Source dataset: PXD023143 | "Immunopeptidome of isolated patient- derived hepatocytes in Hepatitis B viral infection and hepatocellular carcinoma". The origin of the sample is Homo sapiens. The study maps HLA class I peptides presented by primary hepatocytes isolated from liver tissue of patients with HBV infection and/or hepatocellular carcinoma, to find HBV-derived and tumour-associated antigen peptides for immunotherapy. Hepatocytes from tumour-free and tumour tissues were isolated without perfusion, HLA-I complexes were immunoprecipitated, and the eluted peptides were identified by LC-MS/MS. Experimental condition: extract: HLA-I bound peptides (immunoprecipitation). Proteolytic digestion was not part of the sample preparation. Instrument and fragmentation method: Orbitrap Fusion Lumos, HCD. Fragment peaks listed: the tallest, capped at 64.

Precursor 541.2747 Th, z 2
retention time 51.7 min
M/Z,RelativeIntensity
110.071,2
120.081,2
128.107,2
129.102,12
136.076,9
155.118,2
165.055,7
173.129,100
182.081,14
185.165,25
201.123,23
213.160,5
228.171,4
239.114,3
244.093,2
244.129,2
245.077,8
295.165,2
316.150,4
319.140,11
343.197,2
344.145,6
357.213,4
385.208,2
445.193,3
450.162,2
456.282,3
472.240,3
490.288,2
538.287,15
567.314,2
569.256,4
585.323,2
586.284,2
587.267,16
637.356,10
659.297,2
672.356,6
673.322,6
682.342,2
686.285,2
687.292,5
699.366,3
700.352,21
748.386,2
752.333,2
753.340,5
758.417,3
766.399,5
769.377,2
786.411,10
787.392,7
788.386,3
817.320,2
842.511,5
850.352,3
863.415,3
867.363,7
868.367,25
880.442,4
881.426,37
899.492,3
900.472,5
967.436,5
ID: TVDVEDKIY
Certainty: fair, 70%
Close rivals: nothing close
Precursor neutral mass: 1080.535 Da
Fragment annotation: a(2) at 173.129 | y(7) at 881.426 | b(2) at 201.123 | y(4) at 538.287 | y(1) at 182.081 | Y immonium at 136.076 | internal-ED at 245.077 | internal-DVE at 344.145 | b(8) at 900.472 | y(6) at 766.399 | internal-DKI at 357.213 | b(3) at 316.150 | y(7)-H2O at 863.415 | internal-VEDK at 472.240 | y(2) at 295.165 | internal-DK at 244.129 | y(6)-H2O at 748.386 | b(7)-H2O at 769.377